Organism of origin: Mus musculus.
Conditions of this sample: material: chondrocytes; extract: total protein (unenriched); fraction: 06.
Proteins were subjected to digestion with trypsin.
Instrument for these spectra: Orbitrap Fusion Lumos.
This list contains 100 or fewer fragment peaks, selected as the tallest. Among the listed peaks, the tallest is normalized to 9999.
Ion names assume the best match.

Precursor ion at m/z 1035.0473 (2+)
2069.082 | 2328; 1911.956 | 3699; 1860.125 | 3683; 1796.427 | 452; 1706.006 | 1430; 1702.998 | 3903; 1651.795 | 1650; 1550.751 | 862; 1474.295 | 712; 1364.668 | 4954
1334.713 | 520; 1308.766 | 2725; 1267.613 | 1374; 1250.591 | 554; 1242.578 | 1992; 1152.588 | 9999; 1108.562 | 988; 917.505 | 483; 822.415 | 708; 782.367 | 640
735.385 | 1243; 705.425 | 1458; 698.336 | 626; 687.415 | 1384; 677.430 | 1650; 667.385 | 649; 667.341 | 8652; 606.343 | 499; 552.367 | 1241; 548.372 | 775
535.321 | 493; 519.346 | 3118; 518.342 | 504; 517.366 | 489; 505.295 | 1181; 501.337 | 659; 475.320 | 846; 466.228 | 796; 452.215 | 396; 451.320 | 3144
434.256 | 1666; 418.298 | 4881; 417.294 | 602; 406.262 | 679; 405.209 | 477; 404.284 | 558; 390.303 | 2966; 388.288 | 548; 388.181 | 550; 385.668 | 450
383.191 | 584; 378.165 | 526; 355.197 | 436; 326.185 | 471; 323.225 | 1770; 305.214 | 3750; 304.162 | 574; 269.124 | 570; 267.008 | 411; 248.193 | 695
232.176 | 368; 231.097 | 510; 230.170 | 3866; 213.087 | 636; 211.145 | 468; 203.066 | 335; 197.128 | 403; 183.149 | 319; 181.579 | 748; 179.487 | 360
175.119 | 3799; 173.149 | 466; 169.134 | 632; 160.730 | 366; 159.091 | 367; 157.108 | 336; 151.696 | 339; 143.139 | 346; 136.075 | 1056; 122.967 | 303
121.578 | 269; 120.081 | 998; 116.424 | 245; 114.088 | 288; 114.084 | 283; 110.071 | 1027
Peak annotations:
136.075 imm. Y
157.108 y1-18
159.091 imm. W
175.119 y1
213.087 int(PN(+0.98))
231.097 int(TE)
304.162 y2
305.214 cleaved tag
378.165 int(VDY)
383.191 int(PN(+0.98)GL)
388.181 y3-17
390.303 a1
405.209 y3
418.298 b1
501.337 b2-18
519.346 b2
667.341 y5
677.430 a3
687.415 b3-18
705.425 b3
782.367 y6
917.505 b5
1152.588 y10
1250.591 y11-17
1267.613 y11
1364.668 y12
1550.751 y13
1651.795 y14
2069.082 parent
Sequence: (+304.21)-ITWPN(+0.98)GLTVDYVTER - 99%
PTMs: a TMTpro tag on the N-terminus and deamidation on N5 | Chemical formula: C88[13C]7H146N20[15N]2O29 | Calculated mass: 2068.0802 Da | Precursor mass error: -0.1 ppm | Backbone bonds with an ion: 10 of 14 | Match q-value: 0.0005 | Organism: Mus musculus